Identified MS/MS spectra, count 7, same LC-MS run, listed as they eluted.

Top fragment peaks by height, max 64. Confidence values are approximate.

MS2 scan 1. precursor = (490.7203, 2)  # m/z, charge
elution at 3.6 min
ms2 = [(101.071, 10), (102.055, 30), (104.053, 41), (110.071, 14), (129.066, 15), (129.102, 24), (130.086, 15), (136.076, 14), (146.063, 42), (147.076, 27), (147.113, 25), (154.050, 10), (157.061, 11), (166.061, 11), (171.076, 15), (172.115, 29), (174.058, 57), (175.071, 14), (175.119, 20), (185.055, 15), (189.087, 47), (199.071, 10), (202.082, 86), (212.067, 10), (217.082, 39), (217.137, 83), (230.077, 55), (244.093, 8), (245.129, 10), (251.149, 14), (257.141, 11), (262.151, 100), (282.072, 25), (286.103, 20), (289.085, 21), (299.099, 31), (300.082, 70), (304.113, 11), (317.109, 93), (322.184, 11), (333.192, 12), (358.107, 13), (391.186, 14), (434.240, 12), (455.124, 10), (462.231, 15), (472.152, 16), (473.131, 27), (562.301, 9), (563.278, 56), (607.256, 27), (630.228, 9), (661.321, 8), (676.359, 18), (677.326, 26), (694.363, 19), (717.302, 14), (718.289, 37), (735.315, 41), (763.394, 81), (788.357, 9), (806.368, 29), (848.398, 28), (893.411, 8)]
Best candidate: SSEDQTWK
Chance of being right: 0.90
Error: +1.4 ppm
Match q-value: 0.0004
Measured neutral mass: 979.426 Da
Peak labels: imm(Q) (101.071) | imm(E) (102.055) | y1-H2O (129.102) | y1-NH3 (130.086) | a2 (147.076) | y1 (147.113) | b2-H2O (157.061) | b2 (175.071) | b3-H2O (286.103) | b3 (304.113) | y2 (333.192) | y3 (434.240) | y4 (562.301) | y5 (677.326) | y6-H2O (788.357) | y6 (806.368)

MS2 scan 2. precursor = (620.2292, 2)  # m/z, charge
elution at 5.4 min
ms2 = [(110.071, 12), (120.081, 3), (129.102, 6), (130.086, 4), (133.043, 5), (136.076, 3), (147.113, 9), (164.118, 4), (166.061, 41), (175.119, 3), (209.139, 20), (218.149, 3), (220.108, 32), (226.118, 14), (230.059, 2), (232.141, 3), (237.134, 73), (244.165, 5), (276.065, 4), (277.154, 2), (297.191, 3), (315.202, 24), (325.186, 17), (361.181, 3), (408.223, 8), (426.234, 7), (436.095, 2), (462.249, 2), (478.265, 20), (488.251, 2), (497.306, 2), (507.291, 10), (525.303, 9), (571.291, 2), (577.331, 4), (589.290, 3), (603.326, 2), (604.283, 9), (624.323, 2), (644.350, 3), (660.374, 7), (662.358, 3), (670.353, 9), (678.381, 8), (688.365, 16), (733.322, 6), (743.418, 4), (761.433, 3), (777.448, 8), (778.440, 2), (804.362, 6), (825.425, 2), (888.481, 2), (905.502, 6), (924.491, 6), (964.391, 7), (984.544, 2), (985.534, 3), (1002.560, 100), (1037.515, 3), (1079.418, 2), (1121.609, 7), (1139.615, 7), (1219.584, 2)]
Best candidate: C(+57.02)DC(+57.02)AEGWEGR
Chance of being right: 0.90
Error: -0.5 ppm
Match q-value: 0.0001
Measured neutral mass: 1238.444 Da
Peak labels: a1 (133.043) | y1 (175.119) | y2 (232.141) | b2 (276.065) | y3 (361.181) | b3 (436.095) | y5 (604.283) | y6 (733.322) | y7 (804.362) | y8 (964.391) | y9 (1079.418)
Probable second peptide in the scan: VHPQVTVYPAK, charge 2, m/z 619.85; its peaks: y1 (147.113) | y2 (218.149) | b2 (237.134) | y3 (315.202) | b4 (462.249) | y4 (478.265) | y5 (577.331) | b6 (662.358) | y6 (678.381) | b7 (761.433) | y7 (777.448) | y8 (905.502) | b8 (924.491) | y9 (1002.560) | y10 (1139.615)

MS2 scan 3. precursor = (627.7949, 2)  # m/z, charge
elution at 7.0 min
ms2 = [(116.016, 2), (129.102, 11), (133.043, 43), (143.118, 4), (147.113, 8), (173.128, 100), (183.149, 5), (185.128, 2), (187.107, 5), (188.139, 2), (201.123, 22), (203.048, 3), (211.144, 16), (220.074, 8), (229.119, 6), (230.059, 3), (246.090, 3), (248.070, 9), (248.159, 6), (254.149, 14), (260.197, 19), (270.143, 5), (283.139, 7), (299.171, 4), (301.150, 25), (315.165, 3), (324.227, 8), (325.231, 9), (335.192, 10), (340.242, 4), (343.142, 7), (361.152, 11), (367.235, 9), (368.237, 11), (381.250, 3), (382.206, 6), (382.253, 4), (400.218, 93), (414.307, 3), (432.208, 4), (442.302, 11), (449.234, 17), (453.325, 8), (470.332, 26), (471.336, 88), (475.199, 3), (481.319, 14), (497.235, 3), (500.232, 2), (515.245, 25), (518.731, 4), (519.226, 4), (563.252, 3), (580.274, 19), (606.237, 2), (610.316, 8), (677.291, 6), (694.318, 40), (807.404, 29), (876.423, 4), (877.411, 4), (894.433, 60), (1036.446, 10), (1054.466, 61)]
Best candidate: SLC(+57.02)SLNMNSTK
Chance of being right: 0.99
Error: +0.7 ppm
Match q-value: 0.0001
Measured neutral mass: 1253.575 Da
Peak labels: y1-H2O (129.102) | imm(C(cam)) (133.043) | y1 (147.113) | a2 (173.128) | b2 (201.123) | internal C(+57.02)S-CO (220.074) | internal C(+57.02)S-H2O (230.059) | internal NM (246.090) | internal C(+57.02)S (248.070) | y2 (248.159) | internal SLN (315.165) | y3 (335.192) | b3-H2O (343.142) | b3 (361.152) | y4-NH3 (432.208) | y4 (449.234) | internal C(+57.02)SLN (475.199) | y9-H2O(2+) (518.731) | y9-NH3(2+) (519.226) | y5-NH3 (563.252) | y5 (580.274) | y6-NH3 (677.291) | y6 (694.318) | y7 (807.404) | y8-H2O (876.423) | y8-NH3 (877.411) | y8 (894.433) | y9-H2O (1036.446) | y9 (1054.466)

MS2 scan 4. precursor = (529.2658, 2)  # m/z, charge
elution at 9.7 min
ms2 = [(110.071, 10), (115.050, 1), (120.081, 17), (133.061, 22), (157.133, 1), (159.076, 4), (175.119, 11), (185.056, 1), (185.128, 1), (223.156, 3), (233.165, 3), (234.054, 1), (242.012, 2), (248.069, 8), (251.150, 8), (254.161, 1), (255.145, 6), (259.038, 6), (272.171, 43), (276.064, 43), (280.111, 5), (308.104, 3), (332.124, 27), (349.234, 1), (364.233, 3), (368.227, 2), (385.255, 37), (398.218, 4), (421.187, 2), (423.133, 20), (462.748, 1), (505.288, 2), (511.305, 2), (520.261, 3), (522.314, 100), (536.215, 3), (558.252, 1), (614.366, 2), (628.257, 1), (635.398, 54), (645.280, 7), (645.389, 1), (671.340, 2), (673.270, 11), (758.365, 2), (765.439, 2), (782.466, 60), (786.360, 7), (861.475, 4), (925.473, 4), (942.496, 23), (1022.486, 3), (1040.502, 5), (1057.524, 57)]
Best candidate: DC(+57.02)FLHLPR
Chance of being right: 0.99
Error: -0.4 ppm
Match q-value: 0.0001
Measured neutral mass: 1056.517 Da
Peak labels: imm(H) (110.071) | imm(F) (120.081) | y1 (175.119) | internal LH-CO (223.156) | a2 (248.069) | internal LH (251.150) | y2-H2O (254.161) | y2-NH3 (255.145) | y2 (272.171) | b2 (276.064) | internal C(+57.02)F-CO (280.111) | internal C(+57.02)F (308.104) | internal LHL (364.233) | y3-NH3 (368.227) | y3 (385.255) | internal FLH (398.218) | internal C(+57.02)FL (421.187) | b3 (423.133) | y4-NH3 (505.288) | internal FLHL (511.305) | parent-H2O(2+) (520.261) | y4 (522.314) | b4 (536.215) | internal C(+57.02)FLH (558.252) | y5 (635.398) | a5 (645.280) | b5 (673.270) | a6 (758.365) | y6-NH3 (765.439) | y6 (782.466) | b6 (786.360) | y7-NH3 (925.473) | y7 (942.496) | parent (1057.524)

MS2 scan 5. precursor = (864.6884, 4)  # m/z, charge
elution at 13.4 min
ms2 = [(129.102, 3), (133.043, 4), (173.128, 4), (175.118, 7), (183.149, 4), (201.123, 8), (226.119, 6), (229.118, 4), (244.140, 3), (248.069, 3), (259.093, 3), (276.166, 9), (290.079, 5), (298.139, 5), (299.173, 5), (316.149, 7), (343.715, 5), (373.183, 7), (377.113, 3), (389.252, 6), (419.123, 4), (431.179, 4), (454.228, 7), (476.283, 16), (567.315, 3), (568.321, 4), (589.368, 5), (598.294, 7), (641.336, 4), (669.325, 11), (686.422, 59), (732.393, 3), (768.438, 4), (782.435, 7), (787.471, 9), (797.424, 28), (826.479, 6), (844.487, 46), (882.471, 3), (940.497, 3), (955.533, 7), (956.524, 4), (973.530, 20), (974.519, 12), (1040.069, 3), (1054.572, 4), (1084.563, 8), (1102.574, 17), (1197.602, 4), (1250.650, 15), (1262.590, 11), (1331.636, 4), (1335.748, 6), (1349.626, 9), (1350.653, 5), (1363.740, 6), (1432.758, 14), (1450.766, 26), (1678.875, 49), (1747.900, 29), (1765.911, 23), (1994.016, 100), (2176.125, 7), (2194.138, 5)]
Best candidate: SREPQAKPQLDLSIDSLDLSC(+57.02)EEGTPLSITR
Chance of being right: 0.99
Error: -0.1 ppm
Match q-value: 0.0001
Measured neutral mass: 3454.724 Da
Peak labels: imm(C(cam)) (133.043) | internal LS-CO (173.128) | y1 (175.118) | internal LS (201.123) | internal PQ (226.119) | internal LD (229.118) | b2 (244.140) | internal SC(+57.02) (248.069) | internal EE (259.093) | y2 (276.166) | internal C(+57.02)E (290.079) | internal DLS-H2O (298.139) | internal DLS (316.149) | y6(2+) (343.715) | b3 (373.183) | internal SC(+57.02)E (377.113) | y3 (389.252) | internal C(+57.02)EE (419.123) | internal DSLD (431.179) | internal PQLD (454.228) | y4 (476.283) | internal PQLDL (567.315) | b10(2+) (568.321) | y5 (589.368) | b5 (598.294) | a6 (641.336) | b6 (669.325) | y6 (686.422) | b14(2+) (782.435) | y7 (787.471) | b7 (797.424) | y8-H2O (826.479) | y8 (844.487) | y9-H2O (955.533) | y9 (973.530) | y10-H2O (1084.563) | y10 (1102.574) | b11 (1250.650) | y11 (1262.590) | y12-H2O (1331.636) | y12 (1349.626) | b12 (1363.740) | b13-H2O (1432.758) | b13 (1450.766) | b15 (1678.875) | b16-H2O (1747.900) | b16 (1765.911) | b18 (1994.016) | b20-H2O (2176.125) | b20 (2194.138)

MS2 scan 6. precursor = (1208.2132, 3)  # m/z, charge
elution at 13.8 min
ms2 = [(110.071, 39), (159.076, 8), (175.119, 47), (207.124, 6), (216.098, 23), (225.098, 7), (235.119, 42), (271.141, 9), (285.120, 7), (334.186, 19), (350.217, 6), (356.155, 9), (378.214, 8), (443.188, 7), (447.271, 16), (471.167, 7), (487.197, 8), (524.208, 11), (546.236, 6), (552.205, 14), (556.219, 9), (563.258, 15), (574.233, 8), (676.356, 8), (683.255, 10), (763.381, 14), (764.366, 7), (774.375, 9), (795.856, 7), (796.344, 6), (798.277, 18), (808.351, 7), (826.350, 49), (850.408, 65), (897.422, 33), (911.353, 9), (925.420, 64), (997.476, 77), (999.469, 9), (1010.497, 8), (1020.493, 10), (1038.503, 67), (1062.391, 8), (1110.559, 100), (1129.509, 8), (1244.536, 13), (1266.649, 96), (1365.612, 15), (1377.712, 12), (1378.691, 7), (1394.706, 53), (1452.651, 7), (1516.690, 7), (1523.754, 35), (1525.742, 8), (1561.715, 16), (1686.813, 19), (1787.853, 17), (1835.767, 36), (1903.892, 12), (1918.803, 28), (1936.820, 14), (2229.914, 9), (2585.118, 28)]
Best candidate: TGGMSASPHVLPDDSHMDTYEQGVLFSSLC(+57.02)LDR
Chance of being right: 0.99
Error: +0.1 ppm
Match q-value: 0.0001
Measured neutral mass: 3621.618 Da
Peak labels: imm(H) (110.071) | b2 (159.076) | y1 (175.119) | internal PH-CO (207.124) | b3 (216.098) | internal SH (225.098) | internal PH (235.119) | internal PHV (334.186) | internal HVL (350.217) | internal PHVL (447.271) | internal DSHM (471.167) | b6-H2O (487.197) | y4-NH3 (546.236) | internal PDDSH (552.205) | y4 (563.258) | b7-H2O (574.233) | y6 (763.381) | b9 (826.350) | y7 (850.408) | a10 (897.422) | b10 (925.420) | y8 (997.476) | b11-H2O (1020.493) | b11 (1038.503) | y9 (1110.559) | y19(2+) (1129.509) | y21(2+) (1244.536) | y11 (1266.649) | b14 (1365.612) | y12 (1394.706) | b15 (1452.651) | y13 (1523.754) | y14 (1686.813) | y15 (1787.853) | b18 (1835.767) | b19-H2O (1918.803) | b19 (1936.820) | y22 (2585.118)

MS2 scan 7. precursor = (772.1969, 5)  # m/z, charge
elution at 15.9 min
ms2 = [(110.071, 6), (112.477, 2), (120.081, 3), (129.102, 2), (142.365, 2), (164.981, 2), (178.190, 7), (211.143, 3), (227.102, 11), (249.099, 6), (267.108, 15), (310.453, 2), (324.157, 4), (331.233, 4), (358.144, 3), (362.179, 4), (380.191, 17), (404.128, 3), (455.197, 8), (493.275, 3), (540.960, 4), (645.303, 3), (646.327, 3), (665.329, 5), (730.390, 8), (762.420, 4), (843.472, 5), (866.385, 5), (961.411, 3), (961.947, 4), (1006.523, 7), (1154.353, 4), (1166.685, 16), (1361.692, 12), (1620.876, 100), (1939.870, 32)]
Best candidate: EHILEDEKPESISDTTDLALPPEMPILIDFHALK
Chance of being right: 0.90
Error: -0.3 ppm
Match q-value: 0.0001
Measured neutral mass: 3855.948 Da
Peak labels: imm(H) (110.071) | imm(F) (120.081) | y1-H2O (129.102) | internal LP (211.143) | internal PE (227.102) | b2-H2O (249.099) | b2 (267.108) | internal PPE (324.157) | y3 (331.233) | internal PEM (358.144) | b3-H2O (362.179) | b3 (380.191) | internal PPEM (455.197) | b4 (493.275) | y14(3+) (540.960) | b11-H2O(2+) (645.303) | internal PPEMPI (665.329) | y6 (730.390) | y13(2+) (762.420) | y7 (843.472) | b7 (866.385) | y10 (1166.685) | y14 (1620.876) | b17 (1939.870)

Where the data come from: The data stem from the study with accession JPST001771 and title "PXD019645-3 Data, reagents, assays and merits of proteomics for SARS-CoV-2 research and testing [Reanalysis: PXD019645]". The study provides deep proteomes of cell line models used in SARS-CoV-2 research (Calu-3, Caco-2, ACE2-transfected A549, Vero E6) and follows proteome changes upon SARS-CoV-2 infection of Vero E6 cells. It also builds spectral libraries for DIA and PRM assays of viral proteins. Recorded for this sample: material: cells. Proteolysis: trypsin. Run on Orbitrap Fusion Lumos.